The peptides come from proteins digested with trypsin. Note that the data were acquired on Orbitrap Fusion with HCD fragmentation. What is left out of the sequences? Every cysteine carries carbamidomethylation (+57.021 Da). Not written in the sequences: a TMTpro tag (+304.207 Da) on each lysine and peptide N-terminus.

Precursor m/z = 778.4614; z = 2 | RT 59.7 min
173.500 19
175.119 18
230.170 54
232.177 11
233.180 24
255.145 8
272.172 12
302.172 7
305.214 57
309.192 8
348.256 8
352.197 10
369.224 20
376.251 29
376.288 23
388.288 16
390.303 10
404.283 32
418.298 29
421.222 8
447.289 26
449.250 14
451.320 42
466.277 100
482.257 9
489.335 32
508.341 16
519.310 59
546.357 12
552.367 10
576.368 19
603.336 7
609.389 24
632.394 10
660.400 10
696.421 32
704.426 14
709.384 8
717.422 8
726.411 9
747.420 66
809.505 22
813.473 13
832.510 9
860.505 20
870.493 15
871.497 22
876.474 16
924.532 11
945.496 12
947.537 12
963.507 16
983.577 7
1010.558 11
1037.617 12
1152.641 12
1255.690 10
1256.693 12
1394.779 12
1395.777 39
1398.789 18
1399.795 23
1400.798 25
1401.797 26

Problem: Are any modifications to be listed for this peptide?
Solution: No, there is none to report.

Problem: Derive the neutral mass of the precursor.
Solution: The expression (m/z − 1.00728) × 2 evaluates to 1554.908 Da.

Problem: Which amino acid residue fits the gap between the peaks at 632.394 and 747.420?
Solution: Taking the difference yields 115.026, in agreement with aspartate (D), residue mass 115.027.

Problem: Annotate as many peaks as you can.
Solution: 305.214 cleaved tag | 376.288 a1 | 404.283 b1 | 451.320 y1 | 519.310 b2 | 552.367 y2 | 609.389 y3 | 632.394 b3 | 696.421 y4 | 747.420 b4 | 809.505 y5 | 832.510 a5 | 860.505 b5 | 924.532 y6 | 947.537 b6 | 1037.617 y7 | 1152.641 y8

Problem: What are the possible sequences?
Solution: VDIDISGTK
Probability: 99%

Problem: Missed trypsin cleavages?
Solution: None present.

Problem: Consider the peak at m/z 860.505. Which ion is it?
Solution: The annotation at m/z 860.505 is b5, which stands for the first 5 residues (VDIDI), charge 1+.

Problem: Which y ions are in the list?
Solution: y1, y2, y3, y4, y5, y6, y7 and y8.

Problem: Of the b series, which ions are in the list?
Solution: b1, b2, b3, b4, b5 and b6.